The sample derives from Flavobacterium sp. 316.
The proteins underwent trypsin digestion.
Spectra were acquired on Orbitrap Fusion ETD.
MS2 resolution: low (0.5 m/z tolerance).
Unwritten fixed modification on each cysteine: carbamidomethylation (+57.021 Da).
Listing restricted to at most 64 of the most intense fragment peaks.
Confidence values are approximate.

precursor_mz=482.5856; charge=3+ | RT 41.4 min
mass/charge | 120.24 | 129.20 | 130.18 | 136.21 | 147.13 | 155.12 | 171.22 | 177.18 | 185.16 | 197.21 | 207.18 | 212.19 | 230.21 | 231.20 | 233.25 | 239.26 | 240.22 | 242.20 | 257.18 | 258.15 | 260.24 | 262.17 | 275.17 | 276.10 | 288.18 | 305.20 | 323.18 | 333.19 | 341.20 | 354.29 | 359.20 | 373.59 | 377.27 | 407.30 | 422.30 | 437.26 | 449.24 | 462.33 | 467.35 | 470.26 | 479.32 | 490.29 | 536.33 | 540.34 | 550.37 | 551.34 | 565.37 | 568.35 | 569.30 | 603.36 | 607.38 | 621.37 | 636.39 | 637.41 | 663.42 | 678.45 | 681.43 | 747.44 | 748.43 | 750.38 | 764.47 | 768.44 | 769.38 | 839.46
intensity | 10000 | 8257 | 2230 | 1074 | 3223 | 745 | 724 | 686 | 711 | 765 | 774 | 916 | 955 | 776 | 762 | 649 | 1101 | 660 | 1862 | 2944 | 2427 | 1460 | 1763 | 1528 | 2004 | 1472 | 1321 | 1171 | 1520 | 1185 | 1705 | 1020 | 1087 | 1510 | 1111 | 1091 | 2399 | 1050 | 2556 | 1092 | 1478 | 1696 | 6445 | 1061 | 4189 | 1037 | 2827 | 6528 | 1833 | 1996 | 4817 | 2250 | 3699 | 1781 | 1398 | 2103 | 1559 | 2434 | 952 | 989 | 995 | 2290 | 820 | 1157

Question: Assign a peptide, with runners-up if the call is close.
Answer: KYELSFAAGGFQK (confidence 0.99)

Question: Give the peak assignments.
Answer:
147.13: y1
275.17: y2
422.30: y3
479.32: y4
240.22: y4 2+
536.33: y5
607.38: y6
678.45: y7
621.37: b5
768.44: b6
839.46: b7
129.20: y1-H2O
257.18: y2-H2O
258.15: y2-NH3
603.36: b5-H2O
750.38: b6-H2O
120.24: imm F
136.21: imm Y
769.38: b6 isotope

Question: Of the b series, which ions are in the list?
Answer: b5, b6 and b7.

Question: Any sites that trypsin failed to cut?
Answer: Yes: after K1 (1 in all).

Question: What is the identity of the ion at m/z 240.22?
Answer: m/z 240.22 is due to y4 2+, that is, the last 4 residues (GFQK), charge 2+.